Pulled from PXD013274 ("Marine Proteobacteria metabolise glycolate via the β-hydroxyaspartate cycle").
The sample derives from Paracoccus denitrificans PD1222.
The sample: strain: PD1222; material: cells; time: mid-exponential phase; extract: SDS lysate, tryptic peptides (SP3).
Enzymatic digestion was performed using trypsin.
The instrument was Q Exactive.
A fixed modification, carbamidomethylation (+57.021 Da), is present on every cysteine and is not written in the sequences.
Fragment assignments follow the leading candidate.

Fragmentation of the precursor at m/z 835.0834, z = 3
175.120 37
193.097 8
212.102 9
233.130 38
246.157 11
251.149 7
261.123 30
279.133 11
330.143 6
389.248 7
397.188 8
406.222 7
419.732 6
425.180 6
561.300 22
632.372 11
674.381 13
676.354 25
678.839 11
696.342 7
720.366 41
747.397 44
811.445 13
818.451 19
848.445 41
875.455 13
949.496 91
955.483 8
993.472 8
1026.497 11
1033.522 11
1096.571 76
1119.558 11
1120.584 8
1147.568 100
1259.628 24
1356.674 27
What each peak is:
y1 +R 175.120
y3 +TL 389.248
y6 +TAA 632.372
y8 +TD 848.445
y9 +T 949.496
y10 +F 1096.571
y11 +Y 1259.628
y12 +P 1356.674
y12 2+ 678.839
b5 676.354
b6 +A 747.397
b8 +AG 875.455
b10 +TG 1033.522
b11 +N 1147.568
int. NP 212.102
int. PY-CO 233.130
int. PY 261.123
int. GTGN 330.143
Top hit: RVCIFAAGTGNPYFTTDTAATLR (firm, 99%)
Molecular formula: C110H171N31O34S
Mass error: -1.7 ppm
Matched intensity: 73%
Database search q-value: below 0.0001
Source protein: Uridylate kinase (pyrH, A1B965)
Species: Paracoccus denitrificans
Observed mass: 2502.228 Da
Residues the ladder does not order: R1-F5, A7-G8, T9-G10, T16-D17, T18-A20, T21-L22